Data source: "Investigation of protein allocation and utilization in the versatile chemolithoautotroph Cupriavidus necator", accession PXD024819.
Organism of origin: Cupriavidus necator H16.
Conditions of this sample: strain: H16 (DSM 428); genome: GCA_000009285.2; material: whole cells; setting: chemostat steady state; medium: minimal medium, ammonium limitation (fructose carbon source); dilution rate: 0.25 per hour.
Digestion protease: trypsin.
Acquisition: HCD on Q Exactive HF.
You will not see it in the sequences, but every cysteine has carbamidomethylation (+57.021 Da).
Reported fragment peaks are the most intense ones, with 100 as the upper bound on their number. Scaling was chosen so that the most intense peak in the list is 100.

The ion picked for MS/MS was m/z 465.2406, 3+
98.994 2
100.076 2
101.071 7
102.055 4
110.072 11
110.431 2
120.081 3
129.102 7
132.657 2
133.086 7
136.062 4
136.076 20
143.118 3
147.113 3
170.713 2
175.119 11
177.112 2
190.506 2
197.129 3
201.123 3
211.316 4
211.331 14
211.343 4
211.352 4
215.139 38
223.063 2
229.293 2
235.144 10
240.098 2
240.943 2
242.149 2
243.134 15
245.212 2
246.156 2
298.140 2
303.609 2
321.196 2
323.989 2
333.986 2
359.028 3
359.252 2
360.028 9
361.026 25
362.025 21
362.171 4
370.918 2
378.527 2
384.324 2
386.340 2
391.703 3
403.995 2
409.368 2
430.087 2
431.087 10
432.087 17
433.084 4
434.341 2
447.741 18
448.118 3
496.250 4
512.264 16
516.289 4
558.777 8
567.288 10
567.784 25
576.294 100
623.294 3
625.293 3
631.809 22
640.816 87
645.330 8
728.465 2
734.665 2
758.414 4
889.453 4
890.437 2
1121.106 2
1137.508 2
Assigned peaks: imm. Q (101.071) | imm. E (102.055) | imm. Y (136.076) | y1 (175.119) | a2 (215.139) | b2 (243.134) | y2 (246.156) | y7²⁺ (447.741) | y4 (496.250) | y8²⁺ (512.264) | y9-H2O²⁺ (567.288) | y9-NH3²⁺ (567.784) | y9²⁺ (576.294) | y5 (625.293) | y10-H2O²⁺ (631.809) | y10²⁺ (640.816)
Putative peptide: LEQEIRESYAR
Confidence: very strong
Modifications: none
Chemical formula: C59H96N18O21
Mass error: +0.2 ppm
Explained intensity: 59%
Backbone bonds with an ion: 8 of 10
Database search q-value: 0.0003
Protein: Phosphoenolpyruvate synthase (ppsA, Q0KA33)
Observed mass: 1392.700 Da
Order not shown by the fragments: I5-R6, S8-Y9